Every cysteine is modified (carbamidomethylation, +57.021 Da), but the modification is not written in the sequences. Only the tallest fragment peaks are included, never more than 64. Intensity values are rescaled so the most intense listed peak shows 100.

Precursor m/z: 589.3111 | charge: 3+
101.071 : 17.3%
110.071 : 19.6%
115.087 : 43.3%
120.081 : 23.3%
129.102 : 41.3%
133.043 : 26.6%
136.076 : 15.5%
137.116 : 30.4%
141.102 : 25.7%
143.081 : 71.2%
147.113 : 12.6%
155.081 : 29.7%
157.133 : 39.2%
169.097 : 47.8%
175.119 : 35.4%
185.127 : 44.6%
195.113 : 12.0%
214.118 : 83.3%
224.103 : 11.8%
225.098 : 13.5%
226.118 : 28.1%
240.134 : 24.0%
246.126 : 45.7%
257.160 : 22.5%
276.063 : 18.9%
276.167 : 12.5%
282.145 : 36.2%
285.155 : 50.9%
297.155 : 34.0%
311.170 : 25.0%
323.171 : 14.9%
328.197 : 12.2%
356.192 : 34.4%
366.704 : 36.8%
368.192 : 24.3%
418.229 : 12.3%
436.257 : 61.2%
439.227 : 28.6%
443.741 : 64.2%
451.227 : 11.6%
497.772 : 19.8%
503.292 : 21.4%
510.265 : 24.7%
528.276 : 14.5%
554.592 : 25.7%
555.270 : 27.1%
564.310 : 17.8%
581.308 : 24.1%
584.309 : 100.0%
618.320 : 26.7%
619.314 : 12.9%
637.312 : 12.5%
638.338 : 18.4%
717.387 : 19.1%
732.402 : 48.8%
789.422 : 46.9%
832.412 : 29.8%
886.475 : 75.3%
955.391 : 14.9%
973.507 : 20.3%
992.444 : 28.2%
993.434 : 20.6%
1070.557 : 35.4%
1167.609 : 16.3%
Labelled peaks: imm(Q) at 101.07; a2 at 115.09; AP-28 internal at 141.10; b2 at 143.08; PG internal at 155.08; AP internal at 169.10; y1 at 185.13; PP internal at 195.11; b3 at 214.12; QP internal at 226.12; a4 at 257.16; PPS internal at 282.15; b4 at 285.16; PAQ internal at 297.16; PGPA internal at 323.17; a5 at 328.20; b5 at 356.19; y7^2 at 366.70; y4 at 436.26; y9^2 at 443.74; PGPAQ internal at 451.23; b7-18 at 510.27; b7 at 528.28; y5 at 564.31; b8-18 at 581.31; y12^2 at 584.31; y6-17 at 618.32; y7 at 732.40; y8 at 789.42; y9 at 886.48; y10 at 973.51; y11 at 1070.56; y12 at 1167.61
Suggested sequence: AAAAAATAPPSPGPAQPGPR[Label:13C(6)15N(4)]
Posterior probability: 99%
Also possible: n/a
Modified residues: a heavy SILAC label on R20
Theoretical neutral mass: 1764.9146 Da
Cleavages seen: 14 of 19
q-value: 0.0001
Source protein: Sterile alpha motif domain-containing protein 1 (SAMD1, Q6SPF0)
Precursor neutral mass: 1764.911 Da

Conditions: organism=Homo sapiens. The sample: strain: HEK293T; material: nuclear extract pull-down; extract: mononucleosome pull-down, in-gel digest; bait: H2AK119ub1 mononucleosome and unmodified H2A mononucleosome mixed. Cleavage enzyme: trypsin. The peptide ions were fragmented by HCD; the mass spectrometer was Q Exactive.